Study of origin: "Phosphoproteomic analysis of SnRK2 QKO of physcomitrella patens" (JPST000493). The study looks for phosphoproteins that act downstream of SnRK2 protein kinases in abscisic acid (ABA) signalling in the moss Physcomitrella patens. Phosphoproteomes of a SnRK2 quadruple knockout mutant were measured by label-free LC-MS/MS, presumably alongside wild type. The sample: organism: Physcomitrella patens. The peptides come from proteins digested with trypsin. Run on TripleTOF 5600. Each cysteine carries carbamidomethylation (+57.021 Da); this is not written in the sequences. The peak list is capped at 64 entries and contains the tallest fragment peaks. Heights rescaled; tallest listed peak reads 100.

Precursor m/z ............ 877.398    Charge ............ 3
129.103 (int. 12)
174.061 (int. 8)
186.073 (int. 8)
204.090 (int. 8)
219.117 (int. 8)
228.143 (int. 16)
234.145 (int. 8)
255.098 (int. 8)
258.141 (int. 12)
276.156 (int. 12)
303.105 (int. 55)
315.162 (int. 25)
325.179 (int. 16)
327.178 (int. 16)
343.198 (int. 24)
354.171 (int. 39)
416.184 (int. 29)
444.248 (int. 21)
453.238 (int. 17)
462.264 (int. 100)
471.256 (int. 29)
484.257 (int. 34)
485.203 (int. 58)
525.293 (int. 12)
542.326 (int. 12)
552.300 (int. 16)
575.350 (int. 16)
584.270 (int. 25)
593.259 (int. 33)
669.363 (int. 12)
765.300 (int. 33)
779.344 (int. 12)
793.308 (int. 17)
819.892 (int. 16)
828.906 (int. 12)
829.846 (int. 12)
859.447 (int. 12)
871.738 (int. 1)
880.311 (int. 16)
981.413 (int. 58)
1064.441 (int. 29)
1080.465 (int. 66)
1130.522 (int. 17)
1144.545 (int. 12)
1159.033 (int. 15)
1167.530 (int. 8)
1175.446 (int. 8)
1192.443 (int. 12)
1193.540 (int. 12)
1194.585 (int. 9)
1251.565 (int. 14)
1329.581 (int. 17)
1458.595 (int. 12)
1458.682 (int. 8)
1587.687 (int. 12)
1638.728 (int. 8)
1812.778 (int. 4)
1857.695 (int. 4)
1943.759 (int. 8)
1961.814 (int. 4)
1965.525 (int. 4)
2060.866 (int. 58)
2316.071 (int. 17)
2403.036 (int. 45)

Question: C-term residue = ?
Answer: R, that is, arginine.

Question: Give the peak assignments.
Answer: {"593.259": "y5", "765.300": "y7 +GD", "880.311": "y8 +D", "1064.441": "y10 +AL", "1329.581": "y12 +HQ", "1458.595": "y13 +E", "829.846": "y15++ +AE", "1961.814": "y18 +SES", "981.413": "y18++", "2060.866": "y19 +V", "1080.465": "y20++ +V", "2403.036": "y23 +SGV", "1251.565": "y24++ +V", "315.162": "b4", "471.256": "b6 +GV", "1943.759": "y18-H2O", "1193.540": "y23-NH3++", "354.171": "b5-H2O", "453.238": "b6-H2O", "871.738": "precursor-NH3+++", "343.198": "internal-VSGV"}

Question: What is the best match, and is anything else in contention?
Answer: GAVSGVVVSESAEEHQALDGDDESSR [confident]

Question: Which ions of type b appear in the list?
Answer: b4 and b6.